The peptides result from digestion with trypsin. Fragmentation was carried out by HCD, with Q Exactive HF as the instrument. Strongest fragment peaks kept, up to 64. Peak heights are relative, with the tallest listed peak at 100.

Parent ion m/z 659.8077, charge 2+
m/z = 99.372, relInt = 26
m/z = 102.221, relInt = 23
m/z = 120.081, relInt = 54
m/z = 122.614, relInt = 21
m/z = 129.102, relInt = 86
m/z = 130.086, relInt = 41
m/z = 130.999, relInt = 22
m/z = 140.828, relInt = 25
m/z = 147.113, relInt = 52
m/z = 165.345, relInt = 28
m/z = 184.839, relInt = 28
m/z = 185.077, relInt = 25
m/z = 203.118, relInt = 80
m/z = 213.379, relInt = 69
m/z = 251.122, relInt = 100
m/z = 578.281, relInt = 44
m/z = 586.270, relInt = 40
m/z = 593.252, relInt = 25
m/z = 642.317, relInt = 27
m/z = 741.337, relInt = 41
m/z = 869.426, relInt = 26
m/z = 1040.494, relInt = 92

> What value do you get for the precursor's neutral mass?
The calculation (m/z − 1.00728) × 2 returns 1317.601 Da.

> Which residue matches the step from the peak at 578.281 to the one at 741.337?
Peak-to-peak difference 163.056; matches tyrosine (Y), residue mass 163.063.

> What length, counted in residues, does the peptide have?
A total of 11 residues.

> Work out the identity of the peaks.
{"y1 +K": 147.113, "y7": 869.426, "y9 +GN": 1040.494, "y10^2 +M": 586.270, "b5": 578.281, "b6 +Y": 741.337, "y1-18": 129.102, "y1-17": 130.086, "a2": 251.122, "Imm-F": 120.081}

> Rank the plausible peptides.
FMGNKYSESQK [near certain]